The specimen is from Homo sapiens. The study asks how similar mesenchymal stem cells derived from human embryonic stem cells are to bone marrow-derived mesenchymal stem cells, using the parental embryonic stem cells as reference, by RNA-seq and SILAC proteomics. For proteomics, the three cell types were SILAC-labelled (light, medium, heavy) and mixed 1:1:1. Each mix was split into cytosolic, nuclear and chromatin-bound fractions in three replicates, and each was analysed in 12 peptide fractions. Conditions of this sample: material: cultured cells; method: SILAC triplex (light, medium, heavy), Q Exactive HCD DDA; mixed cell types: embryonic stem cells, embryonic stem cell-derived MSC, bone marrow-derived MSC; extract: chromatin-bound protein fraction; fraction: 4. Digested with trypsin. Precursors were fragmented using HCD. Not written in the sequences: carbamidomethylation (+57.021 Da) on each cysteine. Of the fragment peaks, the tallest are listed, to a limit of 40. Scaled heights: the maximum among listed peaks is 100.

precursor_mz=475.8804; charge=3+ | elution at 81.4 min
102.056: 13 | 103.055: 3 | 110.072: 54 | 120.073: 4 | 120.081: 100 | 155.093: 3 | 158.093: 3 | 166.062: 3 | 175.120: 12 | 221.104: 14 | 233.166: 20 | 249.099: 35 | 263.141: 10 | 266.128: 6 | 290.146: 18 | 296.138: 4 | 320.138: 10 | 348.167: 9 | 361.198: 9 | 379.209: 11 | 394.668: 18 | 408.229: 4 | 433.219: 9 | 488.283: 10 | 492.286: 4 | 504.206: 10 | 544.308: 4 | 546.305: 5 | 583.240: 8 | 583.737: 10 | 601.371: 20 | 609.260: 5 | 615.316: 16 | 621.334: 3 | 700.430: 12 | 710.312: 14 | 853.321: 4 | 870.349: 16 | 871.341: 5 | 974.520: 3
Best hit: FLGTHCTFGDDR
Confidence: 0.99
Modifications: only the fixed ones
Molecular formula: C61H88N18O20S
Monoisotopic mass: 1424.6143 Da
Precursor error: +3.6 ppm
Species: Homo sapiens
Peaks accounted for: 110.072: imm(H), 120.081: imm(F), 158.093: y(1)-NH3, 175.120: y(1), 233.166: a(2), 290.146: y(2), 296.138: int. GTH, 504.206: y(8)^2, 583.240: y(10)^2, 583.737: y(10)^2 13C, 609.260: y(5), 710.312: y(6), 853.321: y(7)-NH3, 870.349: y(7)